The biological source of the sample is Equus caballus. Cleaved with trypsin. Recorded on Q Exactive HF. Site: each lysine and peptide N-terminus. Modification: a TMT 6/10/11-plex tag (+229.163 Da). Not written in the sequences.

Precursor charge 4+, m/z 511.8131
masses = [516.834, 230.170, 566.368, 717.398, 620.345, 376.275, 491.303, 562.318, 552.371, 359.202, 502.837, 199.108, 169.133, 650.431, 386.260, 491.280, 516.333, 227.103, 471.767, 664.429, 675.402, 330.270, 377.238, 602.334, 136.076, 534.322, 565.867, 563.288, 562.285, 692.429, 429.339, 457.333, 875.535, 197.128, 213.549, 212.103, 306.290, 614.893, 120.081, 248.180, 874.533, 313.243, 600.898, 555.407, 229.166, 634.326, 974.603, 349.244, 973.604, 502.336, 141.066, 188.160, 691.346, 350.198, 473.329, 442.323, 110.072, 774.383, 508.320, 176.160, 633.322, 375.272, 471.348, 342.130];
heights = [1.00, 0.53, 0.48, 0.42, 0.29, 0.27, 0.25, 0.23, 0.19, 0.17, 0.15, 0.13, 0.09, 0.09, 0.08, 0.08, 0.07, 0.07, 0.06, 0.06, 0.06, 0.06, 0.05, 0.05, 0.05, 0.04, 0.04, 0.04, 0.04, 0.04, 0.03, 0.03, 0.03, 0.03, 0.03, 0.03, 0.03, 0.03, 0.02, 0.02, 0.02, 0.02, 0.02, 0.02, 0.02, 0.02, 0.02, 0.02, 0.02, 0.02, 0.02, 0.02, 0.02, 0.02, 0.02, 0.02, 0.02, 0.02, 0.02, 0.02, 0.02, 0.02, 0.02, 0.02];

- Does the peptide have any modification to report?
  Modifications to report: none.

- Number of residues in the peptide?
  The peptide is 12 residues long.

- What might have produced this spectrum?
  1) FNALKVPVPEDK | 0.99

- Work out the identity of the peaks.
  F immonium (120.081); internal-VP-CO (169.133); internal-VP (197.128); internal-PE-CO (199.108); internal-PE (227.103); tag ion (230.170); internal-PED (342.130); a1 (349.244); y4-H2O++ (350.198); y4++ (359.202); y1 (376.275); b1 (377.238); internal-KV-CO (429.339); internal-KV (457.333); internal-LK (471.348); b2 (491.280); y2 (491.303); b5-NH3++ (508.320); b5++ (516.834); a3 (534.322); b3 (562.318); b6++ (566.368); y3-H2O (602.334); b7++ (614.893); y3 (620.345); b8++ (664.429); b4 (675.402); y4 (717.398)

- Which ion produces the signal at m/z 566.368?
  m/z 566.368 is due to b6++, that is, the first 6 residues (FNALKV), charge 2+.